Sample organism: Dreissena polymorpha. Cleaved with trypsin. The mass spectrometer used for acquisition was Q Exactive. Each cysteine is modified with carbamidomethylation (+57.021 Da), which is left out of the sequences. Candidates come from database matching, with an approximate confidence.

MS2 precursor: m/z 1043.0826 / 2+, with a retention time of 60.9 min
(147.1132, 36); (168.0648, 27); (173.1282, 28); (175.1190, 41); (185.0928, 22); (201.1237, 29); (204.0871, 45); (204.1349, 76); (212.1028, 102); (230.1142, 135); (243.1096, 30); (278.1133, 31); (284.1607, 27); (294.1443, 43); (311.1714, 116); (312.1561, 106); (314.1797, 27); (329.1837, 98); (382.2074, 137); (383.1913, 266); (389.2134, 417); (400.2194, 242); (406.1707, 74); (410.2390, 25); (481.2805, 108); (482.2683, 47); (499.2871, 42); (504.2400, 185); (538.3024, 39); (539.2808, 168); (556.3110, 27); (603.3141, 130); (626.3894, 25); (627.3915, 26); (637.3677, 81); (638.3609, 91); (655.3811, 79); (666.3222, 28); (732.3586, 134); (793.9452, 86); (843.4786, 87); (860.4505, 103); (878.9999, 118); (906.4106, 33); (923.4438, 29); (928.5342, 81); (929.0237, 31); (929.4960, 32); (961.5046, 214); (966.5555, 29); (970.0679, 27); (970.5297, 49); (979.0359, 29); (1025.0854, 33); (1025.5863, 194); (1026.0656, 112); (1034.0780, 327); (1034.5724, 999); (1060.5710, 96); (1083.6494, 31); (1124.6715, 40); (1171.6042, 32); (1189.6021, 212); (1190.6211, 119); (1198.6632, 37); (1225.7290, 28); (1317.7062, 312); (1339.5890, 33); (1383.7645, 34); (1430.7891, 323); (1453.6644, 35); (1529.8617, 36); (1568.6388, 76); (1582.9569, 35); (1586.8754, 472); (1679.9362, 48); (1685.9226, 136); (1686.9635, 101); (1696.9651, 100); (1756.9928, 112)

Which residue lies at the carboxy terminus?
Lysine, symbol K.

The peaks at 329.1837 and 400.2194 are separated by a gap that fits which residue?
That is a gap of 71.0357, so it matches alanine (A) (residue mass 71.0371).

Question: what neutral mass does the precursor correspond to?
The expression (m/z − 1.00728) × 2 evaluates to 2084.151 Da.

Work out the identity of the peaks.
precursor-17(2+)	1034.5724
y15	1586.8754
y4	389.2134
precursor-18(2+)	1034.0780
y13	1430.7891
y12	1317.7062
b4-17	383.1913
b4	400.2194
y9	961.5046
y11	1189.6021
b10	1025.5863
y5	504.2400
b6-17	539.2808
b4-18	382.2074
y16	1685.9226
b2	230.1142
y7	732.3586
y6	603.3141
y17(2+)	878.9999
b3-18	311.1714
y17	1756.9928
b5-18	481.2805
b3-17	312.1561
y8	860.4505
b2-18	212.1028
b16	1696.9651
b3	329.1837
y10	1060.5710
b7-17	638.3609
y16(2+)	843.4786
y15(2+)	793.9452
b7-18	637.3677
y18(2+)	928.5342
b7	655.3811
y2	204.1349
y19-17(2+)	970.5297
b16-17	1679.9362
b5-17	482.2683
b5	499.2871
b11	1124.6715
b6-18	538.3024
y1	147.1132
y14	1529.8617
y11-18	1171.6042
internal GQG	243.1096
internal TV	201.1237
y19(2+)	979.0359
b12	1225.7290
internal TV-28	173.1282
b6	556.3110

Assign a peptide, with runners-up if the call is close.
QTVAVGVIKEVTKEVDGQGK
Probability: 99%

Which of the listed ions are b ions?
b2, b3, b4, b5, b6, b7, b10, b11, b12 and b16.

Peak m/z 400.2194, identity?
m/z 400.2194 is identified as b4, representing the first 4 residues (QTVA), charge 1+.